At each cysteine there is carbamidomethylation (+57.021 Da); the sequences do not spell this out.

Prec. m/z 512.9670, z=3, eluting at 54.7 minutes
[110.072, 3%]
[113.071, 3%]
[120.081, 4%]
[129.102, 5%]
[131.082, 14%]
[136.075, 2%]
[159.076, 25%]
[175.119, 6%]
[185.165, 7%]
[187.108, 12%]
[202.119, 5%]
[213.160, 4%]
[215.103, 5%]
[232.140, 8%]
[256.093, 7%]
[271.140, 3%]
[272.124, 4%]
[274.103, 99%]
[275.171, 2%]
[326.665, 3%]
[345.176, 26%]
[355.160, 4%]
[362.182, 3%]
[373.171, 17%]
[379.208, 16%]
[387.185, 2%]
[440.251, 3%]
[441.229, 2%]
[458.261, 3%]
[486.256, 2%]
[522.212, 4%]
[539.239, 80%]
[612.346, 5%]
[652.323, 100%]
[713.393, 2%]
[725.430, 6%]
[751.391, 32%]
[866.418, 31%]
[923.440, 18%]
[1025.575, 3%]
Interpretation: GK[GG]LVNSVLTHVAGK [90%]
PTMs: a diglycine remnant of ubiquitin on K2 | Formula: C67H117N21O20 | Monoisotopic mass: 1535.8784 Da | Precursor mass error: +0.5 ppm | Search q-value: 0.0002 | Taxon: Phaffia rhodozyma | Order not fixed by the main ion series: G1-V4, N5-S6, T9-V11, A12-K14
Fragment matches: [(275.171, "y3"), (612.346, "y6"), (725.430, "y7"), (1025.575, "y10"), (713.393, "b6"), (129.102, "y1-H2O"), (187.108, "y2-NH3"), (110.072, "imm. H")]
Further peaks fit a co-eluting peptide: TGDVICFGR, charge 2, m/z 512.75; its peaks: b2 159.076, y1 175.119, y2 232.140, b3 274.103, b4 373.171, y3 379.208, b5 486.256, y4 539.239, y5 652.323, y6 751.391, y7 866.418, y8 923.440

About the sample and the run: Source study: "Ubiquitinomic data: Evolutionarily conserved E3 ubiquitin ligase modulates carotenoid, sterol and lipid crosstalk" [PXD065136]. Source species: Phaffia rhodozyma. The sample: strain: CBS 6938; material: cells; time: 12 h culture; extract: K-ε-GG ubiquitin remnant peptide enrichment. Protease for the digest: trypsin. Spectra were recorded on Q Exactive HF-X using HCD fragmentation.